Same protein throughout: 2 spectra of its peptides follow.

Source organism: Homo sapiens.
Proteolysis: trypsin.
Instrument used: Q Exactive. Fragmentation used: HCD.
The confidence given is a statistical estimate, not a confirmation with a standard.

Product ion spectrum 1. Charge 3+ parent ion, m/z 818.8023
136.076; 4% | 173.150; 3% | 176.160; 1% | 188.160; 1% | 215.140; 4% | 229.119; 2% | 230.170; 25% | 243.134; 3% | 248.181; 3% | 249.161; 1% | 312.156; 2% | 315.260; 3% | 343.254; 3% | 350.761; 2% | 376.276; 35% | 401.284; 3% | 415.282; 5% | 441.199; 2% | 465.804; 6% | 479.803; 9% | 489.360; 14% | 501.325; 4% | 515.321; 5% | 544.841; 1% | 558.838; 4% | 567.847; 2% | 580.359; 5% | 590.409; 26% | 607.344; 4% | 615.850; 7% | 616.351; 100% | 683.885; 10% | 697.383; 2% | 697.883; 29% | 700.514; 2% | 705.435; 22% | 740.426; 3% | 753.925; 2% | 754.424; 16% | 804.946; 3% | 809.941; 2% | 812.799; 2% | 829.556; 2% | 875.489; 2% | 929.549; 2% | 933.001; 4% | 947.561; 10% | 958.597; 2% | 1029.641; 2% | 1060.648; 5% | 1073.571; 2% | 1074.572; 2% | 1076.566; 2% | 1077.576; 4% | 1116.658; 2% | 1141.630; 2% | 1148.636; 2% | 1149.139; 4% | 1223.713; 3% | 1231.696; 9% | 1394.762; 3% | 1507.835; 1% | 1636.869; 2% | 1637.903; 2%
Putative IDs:
- (+229.16)-LK(+229.16)EEASDYLELDTIK(+229.16) (0.99)
Fragment annotation:
mz,ion
136.076,imm(Y)
215.140,internal TI
229.119,internal LD
230.170,cleaved tag
243.134,internal LE
315.260,a(1)
343.254,b(1)
350.761,b(2)^2
376.276,y(1)
415.282,b(3)^2
479.803,b(4)^2
489.360,y(2)
515.321,b(5)^2
558.838,b(6)^2
590.409,y(3)
607.344,b(7)-H2O^2
616.351,b(7)^2
697.883,b(8)^2
700.514,b(2)
705.435,y(4)
754.424,b(9)^2
809.941,b(10)-H2O^2
812.799,prec-H2O^3
829.556,b(3)
875.489,b(11)^2
929.549,y(6)-H2O
933.001,b(12)^2
947.561,y(6)
958.597,b(4)
1029.641,b(5)
1060.648,y(7)
1116.658,b(6)
1223.713,y(8)
1231.696,b(7)
1394.762,b(8)
1507.835,b(9)

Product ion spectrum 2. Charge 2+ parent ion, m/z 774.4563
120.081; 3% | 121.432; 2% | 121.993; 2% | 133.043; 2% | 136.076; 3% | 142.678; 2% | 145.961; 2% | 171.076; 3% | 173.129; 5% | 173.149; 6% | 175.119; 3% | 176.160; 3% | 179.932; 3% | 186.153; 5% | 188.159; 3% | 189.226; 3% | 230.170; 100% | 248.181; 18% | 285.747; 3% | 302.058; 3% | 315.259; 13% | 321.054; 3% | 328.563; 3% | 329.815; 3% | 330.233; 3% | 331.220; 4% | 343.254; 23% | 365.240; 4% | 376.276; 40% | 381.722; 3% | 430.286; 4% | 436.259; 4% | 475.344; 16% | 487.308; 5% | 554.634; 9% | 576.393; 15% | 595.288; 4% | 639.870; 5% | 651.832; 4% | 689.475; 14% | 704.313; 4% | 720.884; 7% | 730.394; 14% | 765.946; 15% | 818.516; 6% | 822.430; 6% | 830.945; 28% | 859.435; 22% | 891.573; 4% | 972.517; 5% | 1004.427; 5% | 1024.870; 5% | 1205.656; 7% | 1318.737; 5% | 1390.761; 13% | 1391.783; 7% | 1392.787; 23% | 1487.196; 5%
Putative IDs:
- (+229.16)-LSGNEELTVK(+229.16) (0.99)
Fragment annotation:
mz,ion
230.170,cleaved tag
315.259,a(1)
343.254,b(1)
376.276,y(1)
430.286,b(2)
475.344,y(2)
487.308,b(3)
576.393,y(3)
689.475,y(4)
730.394,b(5)
765.946,prec-NH3^2
818.516,y(5)
859.435,b(6)
972.517,b(7)
1205.656,y(9)

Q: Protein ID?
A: Endoplasmin (HSP90B1, P14625).

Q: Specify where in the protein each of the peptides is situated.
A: LSGNEELTVK (126-135), LKEEASDYLELDTIK (251-265).

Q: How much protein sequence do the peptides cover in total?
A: 3%, that is 25 of 803 residues.